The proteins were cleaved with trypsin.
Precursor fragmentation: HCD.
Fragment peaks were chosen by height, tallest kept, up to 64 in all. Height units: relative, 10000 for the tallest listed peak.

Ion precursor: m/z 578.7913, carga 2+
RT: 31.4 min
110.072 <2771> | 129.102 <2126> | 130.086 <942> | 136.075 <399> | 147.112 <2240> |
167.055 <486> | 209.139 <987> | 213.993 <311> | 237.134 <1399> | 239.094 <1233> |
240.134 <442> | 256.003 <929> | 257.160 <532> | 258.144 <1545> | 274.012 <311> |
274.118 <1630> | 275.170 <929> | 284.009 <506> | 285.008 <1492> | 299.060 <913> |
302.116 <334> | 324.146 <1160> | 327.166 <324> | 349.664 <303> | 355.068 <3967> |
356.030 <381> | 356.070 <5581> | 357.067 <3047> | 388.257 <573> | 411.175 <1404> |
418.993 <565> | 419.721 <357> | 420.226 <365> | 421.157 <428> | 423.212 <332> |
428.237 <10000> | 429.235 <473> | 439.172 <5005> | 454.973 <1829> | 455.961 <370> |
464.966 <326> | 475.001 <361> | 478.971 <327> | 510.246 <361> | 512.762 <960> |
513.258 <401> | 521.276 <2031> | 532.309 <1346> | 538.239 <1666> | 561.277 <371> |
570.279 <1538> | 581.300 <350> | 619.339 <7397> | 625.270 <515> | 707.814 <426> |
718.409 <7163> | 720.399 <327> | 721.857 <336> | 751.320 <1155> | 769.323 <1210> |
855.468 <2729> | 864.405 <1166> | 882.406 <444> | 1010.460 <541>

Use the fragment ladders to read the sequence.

Precursor m/z 578.7913 at 2+ works out to 1155.568 Da neutral mass.

From the C-terminus, the y series, with water plus one proton (19.018) as its origin:
y1 147.112: +128.094 = K
y2 275.170: +128.058 = Q
y3 388.257: +113.087 = L/I
y5 532.309: +144.052 = possibly G + S
y6 619.339: +87.030 = S
y7 718.409: +99.070 = V
y8 855.468: +137.059 = H
From the final y ion to the whole peptide (MH+): 301.11 = possibly D + W

b series, N-terminal residue first, counted from a proton (1.007):
b2 302.116: +301.109 = possibly D + W
b3 439.172: +137.056 = H
b4 538.239: +99.067 = V
b5 625.270: +87.031 = S
b7 769.323: +144.053 = possibly G + S
b8 882.406: +113.083 = L/I
b9 1010.460: +128.054 = Q
Whole peptide (MH+, less water) minus the last b ion: 128.10 = K

Result: [gap 301.109]HVS[gap 144.053]LQK, incomplete where a mass is shown. Leu and Ile weigh the same, so both are written L.

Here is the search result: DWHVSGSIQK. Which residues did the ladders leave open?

- DW: calculated 301.106, observed 301.109
- GS: calculated 144.053, observed 144.053
The whole peptide comes to 1155.567 Da, against 1155.568 measured.

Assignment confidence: very high
Peak assignments: 428.237: y8^2, 619.339: y6, 718.409: y7, 439.172: b3, 110.072: H immonium, 855.468: y8, 147.112: y1, 129.102: y1-H2O, 521.276: y9^2, 538.239: b4, 274.118: a2, 258.144: y2-NH3, 570.279: parent-NH3^2, 411.175: a3, 237.134: int. HV, 532.309: y5, 769.323: b7, 864.405: b8-H2O, 324.146: int. WH, 751.320: b7-H2O, 209.139: int. HV-CO, 512.762: y9-NH3^2, 130.086: y1-NH3, 275.170: y2, 388.257: y3, 1010.460: b9, 257.160: y2-H2O, 625.270: b5, 882.406: b8, 421.157: b3-H2O, 420.226: y8-NH3^2 iso1, 510.246: a4, 419.721: y8-NH3^2, 302.116: b2, 423.212: int. WHV